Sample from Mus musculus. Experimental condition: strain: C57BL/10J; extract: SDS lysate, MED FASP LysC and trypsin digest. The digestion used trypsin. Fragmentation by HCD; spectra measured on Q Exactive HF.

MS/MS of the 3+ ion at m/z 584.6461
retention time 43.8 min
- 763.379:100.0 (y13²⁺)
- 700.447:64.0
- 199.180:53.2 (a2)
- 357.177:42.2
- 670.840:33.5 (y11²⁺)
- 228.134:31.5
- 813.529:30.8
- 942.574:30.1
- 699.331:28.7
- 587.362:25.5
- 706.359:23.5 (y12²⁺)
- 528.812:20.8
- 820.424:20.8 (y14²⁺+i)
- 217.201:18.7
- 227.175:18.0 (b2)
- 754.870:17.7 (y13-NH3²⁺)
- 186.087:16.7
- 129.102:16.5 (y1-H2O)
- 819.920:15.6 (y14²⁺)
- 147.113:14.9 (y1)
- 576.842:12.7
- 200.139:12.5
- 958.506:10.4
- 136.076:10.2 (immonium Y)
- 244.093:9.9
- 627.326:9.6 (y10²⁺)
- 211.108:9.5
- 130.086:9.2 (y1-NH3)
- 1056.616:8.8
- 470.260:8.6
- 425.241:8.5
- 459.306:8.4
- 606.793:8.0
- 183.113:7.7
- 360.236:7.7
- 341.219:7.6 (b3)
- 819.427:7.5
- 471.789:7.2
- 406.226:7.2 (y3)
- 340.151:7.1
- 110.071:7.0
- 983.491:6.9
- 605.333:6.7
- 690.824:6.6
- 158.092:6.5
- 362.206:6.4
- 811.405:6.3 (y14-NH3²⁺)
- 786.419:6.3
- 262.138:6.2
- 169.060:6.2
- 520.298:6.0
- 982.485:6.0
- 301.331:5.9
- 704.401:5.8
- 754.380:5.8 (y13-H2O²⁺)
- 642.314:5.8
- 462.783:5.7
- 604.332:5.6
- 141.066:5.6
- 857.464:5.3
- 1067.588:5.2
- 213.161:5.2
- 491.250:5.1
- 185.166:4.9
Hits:
1) LLNASAYRLQSECRK, 99%
Modified residues: none
Formula: C74H126N24O23S
Monoisotopic mass: 1750.9148 Da
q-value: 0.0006
Protein's organism: Mus musculus
Measured neutral mass: 1750.916 Da
Residues whose order the peaks leave open: A6-E12, C13-R14
Probable co-eluting peptide: LNEILQVRGK (2+, m/z 585.35): 228.13 b2; 357.18 b3; 360.24 y3; 459.31 y4; 470.26 b4; 587.36 y5; 700.45 y6; 813.53 y7; 942.57 y8; 1056.62 y9